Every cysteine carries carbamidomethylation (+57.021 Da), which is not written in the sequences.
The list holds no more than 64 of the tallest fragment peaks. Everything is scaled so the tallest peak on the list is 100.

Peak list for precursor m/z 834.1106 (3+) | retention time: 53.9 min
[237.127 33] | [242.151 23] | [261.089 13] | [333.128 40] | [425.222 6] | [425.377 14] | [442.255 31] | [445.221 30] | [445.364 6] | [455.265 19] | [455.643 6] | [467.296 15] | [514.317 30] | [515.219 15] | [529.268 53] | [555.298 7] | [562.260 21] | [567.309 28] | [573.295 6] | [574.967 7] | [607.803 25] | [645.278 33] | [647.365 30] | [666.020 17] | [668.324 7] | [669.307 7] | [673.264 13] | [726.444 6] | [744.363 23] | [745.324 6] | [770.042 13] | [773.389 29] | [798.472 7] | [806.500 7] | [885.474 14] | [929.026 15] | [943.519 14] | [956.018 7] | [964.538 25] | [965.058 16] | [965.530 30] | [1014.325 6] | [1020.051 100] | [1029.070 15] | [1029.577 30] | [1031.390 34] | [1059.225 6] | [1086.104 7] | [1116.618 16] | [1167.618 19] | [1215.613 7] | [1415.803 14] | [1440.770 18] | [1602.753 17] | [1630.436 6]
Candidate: AEMLQALQSLEAVLIQTVYDHK
Posterior probability: 60%
Precursor neutral mass: 2499.310 Da
Fragment matches:
[237.127 33] = ? | [242.151 23] = ? | [261.089 13] = ? | [333.128 40] = ? | [425.222 6] = ? | [425.377 14] = ? | [442.255 31] = ? | [445.221 30] = ? | [445.364 6] = ? | [455.265 19] = ? | [455.643 6] = ? | [467.296 15] = ? | [514.317 30] = ? | [515.219 15] = ? | [529.268 53] = ? | [555.298 7] = ? | [562.260 21] = y4 | [567.309 28] = ? | [573.295 6] = ? | [574.967 7] = ? | [607.803 25] = ? | [645.278 33] = ? | [647.365 30] = ? | [666.020 17] = ? | [668.324 7] = ? | [669.307 7] = ? | [673.264 13] = ? | [726.444 6] = ? | [744.363 23] = y6-H2O | [745.324 6] = ? | [770.042 13] = ? | [773.389 29] = ? | [798.472 7] = ? | [806.500 7] = ? | [885.474 14] = ? | [929.026 15] = y16(2+) | [943.519 14] = ? | [956.018 7] = y17-NH3(2+) | [964.538 25] = y17(2+) | [965.058 16] = ? | [965.530 30] = ? | [1014.325 6] = ? | [1020.051 100] = y18-NH3(2+) | [1029.070 15] = ? | [1029.577 30] = ? | [1031.390 34] = ? | [1059.225 6] = ? | [1086.104 7] = ? | [1116.618 16] = y9 | [1167.618 19] = ? | [1215.613 7] = ? | [1415.803 14] = ? | [1440.770 18] = ? | [1602.753 17] = ? | [1630.436 6] = ?

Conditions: The specimen is from Ovis aries. Proteomic profiling of biodegradable small-diameter tissue-engineered vascular grafts explanted from the sheep carotid artery after long-term implantation, to find molecular signatures of graft remodelling or failure. Grafts are compared with intact contralateral carotid arteries from the same animals. The protease here was trypsin. Measured on timsTOF Pro.